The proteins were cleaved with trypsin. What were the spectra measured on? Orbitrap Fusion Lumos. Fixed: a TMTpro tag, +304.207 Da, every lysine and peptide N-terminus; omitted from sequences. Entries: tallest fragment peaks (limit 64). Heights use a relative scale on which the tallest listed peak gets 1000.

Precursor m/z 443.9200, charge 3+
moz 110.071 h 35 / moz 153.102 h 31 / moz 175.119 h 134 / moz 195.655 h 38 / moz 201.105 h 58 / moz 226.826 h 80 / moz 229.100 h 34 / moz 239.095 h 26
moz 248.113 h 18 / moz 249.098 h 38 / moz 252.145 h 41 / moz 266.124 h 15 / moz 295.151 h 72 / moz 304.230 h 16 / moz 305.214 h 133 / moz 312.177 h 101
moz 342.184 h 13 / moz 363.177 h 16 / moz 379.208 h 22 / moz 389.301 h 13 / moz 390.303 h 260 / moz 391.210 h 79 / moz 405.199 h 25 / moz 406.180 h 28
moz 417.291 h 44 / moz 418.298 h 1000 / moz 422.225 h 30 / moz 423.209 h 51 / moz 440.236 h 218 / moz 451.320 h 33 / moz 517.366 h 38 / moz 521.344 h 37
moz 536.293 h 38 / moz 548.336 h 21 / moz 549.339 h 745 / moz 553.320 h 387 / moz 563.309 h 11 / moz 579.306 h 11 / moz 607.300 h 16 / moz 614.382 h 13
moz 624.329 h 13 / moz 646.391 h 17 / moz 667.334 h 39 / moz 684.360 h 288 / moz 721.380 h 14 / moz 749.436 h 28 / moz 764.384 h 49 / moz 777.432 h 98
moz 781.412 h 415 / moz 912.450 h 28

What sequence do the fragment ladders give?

In neutral form, the 3+ precursor at m/z 443.9200 has a mass of 1328.738 Da.

y-ion ladder, read starting at the C-terminus, from H2O plus a proton (19.018):
y1 175.119: +156.101 = R
y2 312.177: +137.058 = H
y3 440.236: +128.059 = Q
y4 553.320: +113.084 = L/I
y5 684.360: +131.040 = M
y6 781.412: +97.052 = P
y7 912.450: +131.038 = M
From the final y ion to the whole peptide (MH+): 417.30 = L/I with the terminal +304.21

b ions in order from the N-terminus, measured from a proton (1.007):
b1 418.298: +417.291 = L/I with the terminal +304.21
b2 549.339: +131.041 = M
b3 646.391: +97.052 = P
b4 777.432: +131.041 = M

The peptide comes out as IMPMLQHR, calculated mass 1328.738 Da. Telling L from I takes more than these masses.

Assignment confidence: confident, 99%
Fragment assignments:
m/z 110.071: Imm-H
m/z 175.119: y1
m/z 201.105: int. MP-CO
m/z 229.100: int. MP
m/z 266.124: int. QH
m/z 295.151: y2-NH3
m/z 305.214: intact tag
m/z 312.177: y2
m/z 342.184: int. PML
m/z 379.208: int. LQH
m/z 390.303: a1
m/z 391.210: y6++
m/z 418.298: b1
m/z 422.225: y3-H2O
m/z 423.209: y3-NH3
m/z 440.236: y3
m/z 521.344: a2
m/z 536.293: y4-NH3
m/z 549.339: b2
m/z 553.320: y4
m/z 607.300: int. PMLQH
m/z 646.391: b3
m/z 667.334: y5-NH3
m/z 684.360: y5
m/z 749.436: a4
m/z 764.384: y6-NH3
m/z 777.432: b4
m/z 781.412: y6
m/z 912.450: y7